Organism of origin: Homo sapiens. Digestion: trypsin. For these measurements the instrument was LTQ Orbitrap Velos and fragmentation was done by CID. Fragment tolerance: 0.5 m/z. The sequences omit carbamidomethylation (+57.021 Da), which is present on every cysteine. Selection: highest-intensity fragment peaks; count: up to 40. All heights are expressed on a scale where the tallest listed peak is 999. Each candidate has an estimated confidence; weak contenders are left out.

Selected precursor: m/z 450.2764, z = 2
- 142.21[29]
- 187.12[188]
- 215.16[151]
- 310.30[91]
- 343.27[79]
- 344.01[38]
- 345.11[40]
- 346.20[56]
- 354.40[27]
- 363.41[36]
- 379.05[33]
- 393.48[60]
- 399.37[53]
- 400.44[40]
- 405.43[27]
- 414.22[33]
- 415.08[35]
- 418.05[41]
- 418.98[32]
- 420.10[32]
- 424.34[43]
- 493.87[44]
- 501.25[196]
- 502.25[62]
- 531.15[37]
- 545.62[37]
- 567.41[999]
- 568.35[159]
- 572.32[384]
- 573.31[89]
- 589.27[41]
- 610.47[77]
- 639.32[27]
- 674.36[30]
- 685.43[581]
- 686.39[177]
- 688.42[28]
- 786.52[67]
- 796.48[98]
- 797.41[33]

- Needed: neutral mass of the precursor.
  M = (m/z − 1.00728) × 2 = 898.538 Da.

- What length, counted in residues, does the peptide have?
  Residues: 8.

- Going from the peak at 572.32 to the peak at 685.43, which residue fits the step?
  Spacing 113.11 -> leucine or isoleucine (L/I), residue mass 113.08.

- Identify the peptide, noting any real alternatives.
  LTIAFQAK(+8.01)
Posterior probability: 99%

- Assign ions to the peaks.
  685.43 -> y_6; 572.32 -> y_5; 501.25 -> y_4; 187.12 -> a_2; 686.39 -> y_6 13C; 215.16 -> b_2; 310.30 -> b_3-18; 573.31 -> y_5 13C; 343.27 -> y_6^2+; 786.52 -> y_7; 502.25 -> y_4 13C; 399.37 -> b_4; 674.36 -> b_6

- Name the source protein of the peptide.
  Cold shock domain-containing protein E1 (CSDE1, O75534), residues 468 to 475.

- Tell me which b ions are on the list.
  b2, b4 and b6.